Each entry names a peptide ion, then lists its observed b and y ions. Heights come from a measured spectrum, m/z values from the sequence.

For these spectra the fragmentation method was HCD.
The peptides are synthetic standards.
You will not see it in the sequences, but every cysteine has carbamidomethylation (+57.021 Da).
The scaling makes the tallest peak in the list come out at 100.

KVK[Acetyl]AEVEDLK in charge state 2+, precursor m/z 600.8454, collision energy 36
[260.197 100] = y2 / [147.113 80] = y1 / [941.494 74] = b8 / [973.520 64] = y8 / [803.415 51] = y7
[1072.589 34] = y9 / [398.276 26] = b3 / [598.356 24] = b5 / [697.424 23] = b6 / [375.224 21] = y3
[732.377 20] = y6 / [504.266 19] = y4 / [603.335 19] = y5 / [228.171 11] = b2 / [469.313 11] = b4
[826.467 11] = b7 / [1054.578 9] = b9 / [487.264 3] = y8(2+)

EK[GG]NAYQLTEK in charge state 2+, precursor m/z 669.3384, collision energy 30
[966.489 100] = y8 / [781.409 60] = y6 / [852.446 46] = y7 / [377.203 42] = y3 / [490.287 33] = y4
[618.346 31] = y5 / [276.155 17] = y2 / [147.113 15] = y1 / [372.188 15] = b2 / [604.817 10] = y9(2+)
[486.231 8] = b3 / [720.331 3] = b5 / [848.390 3] = b6 / [557.268 2] = b4 / [961.474 2] = b7
[1062.521 2] = b8

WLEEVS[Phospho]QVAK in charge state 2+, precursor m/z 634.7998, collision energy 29
[969.429 100] = y8 / [300.171 94] = b2 / [147.113 65] = y1 / [612.275 44] = y5 / [1082.513 44] = y9
[218.150 38] = y2 / [429.213 20] = b3 / [711.344 20] = y6 / [445.277 19] = y4 / [356.175 15] = y6(2+)

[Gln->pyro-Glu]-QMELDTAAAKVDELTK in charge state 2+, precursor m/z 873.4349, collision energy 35
[372.122 100] = b3 / [248.160 53] = y2 / [974.552 50] = y9 / [243.080 45] = b2 / [903.515 36] = y8
[704.383 35] = y6 / [485.206 34] = b4 / [701.281 34] = b6 / [147.113 32] = y1 / [1045.589 32] = y10
[832.477 31] = y7 / [1146.636 29] = y11 / [605.314 28] = y5 / [1261.663 25] = y12 / [490.287 23] = y4
[573.822 21] = y11(2+) / [600.233 17] = b5 / [631.335 14] = y12(2+) / [361.245 13] = y3 / [523.298 10] = y10(2+)
[487.779 8] = y9(2+) / [687.877 8] = y13(2+) / [843.355 8] = b8 / [1256.583 7] = b12 / [1385.625 6] = b13
[452.261 4] = y8(2+) / [752.399 4] = y14(2+) / [1374.747 4] = y13 / [1141.556 3] = b11

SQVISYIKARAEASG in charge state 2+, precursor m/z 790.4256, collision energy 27
[1152.601 100] = y11 / [216.098 94] = b2 / [315.166 86] = b3 / [1265.685 48] = y12 / [902.505 37] = y9
[789.421 35] = y8 / [661.326 34] = y7 / [633.346 33] = y12(2+) / [682.880 33] = y13(2+) / [1065.569 29] = y10
[673.875 24] = b12(2+) / [1364.753 21] = y13 / [428.250 20] = b4 / [709.394 16] = b13(2+) / [576.804 15] = y11(2+)
[990.562 13] = b9 / [590.289 12] = y6 / [752.910 12] = b14(2+) / [678.346 7] = b6 / [515.282 5] = b5

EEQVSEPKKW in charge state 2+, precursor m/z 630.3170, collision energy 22
[774.414 100] = y6 / [558.340 72] = y4 / [501.274 70] = y8(2+) / [387.151 46] = b3 / [873.483 38] = y7
[205.097 36] = y1 / [1055.537 36] = b9 / [565.796 33] = y9(2+) / [333.192 31] = y2 / [486.219 28] = b4
[528.272 24] = b9(2+) / [702.294 18] = b6 / [1001.541 18] = y8 / [259.092 17] = b2 / [687.382 17] = y5
[573.251 8] = b5 / [927.442 6] = b8 / [437.245 3] = y7(2+) / [461.287 2] = y3

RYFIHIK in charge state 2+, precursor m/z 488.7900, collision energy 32
[359.195 100] = b5(2+) / [580.324 99] = b4 / [717.383 79] = b5 / [147.113 33] = y1 / [260.197 30] = y2
[467.240 9] = b3 / [830.467 9] = b6 / [397.256 7] = y3 / [415.737 6] = b6(2+) / [820.472 2] = y6
[320.172 1] = b2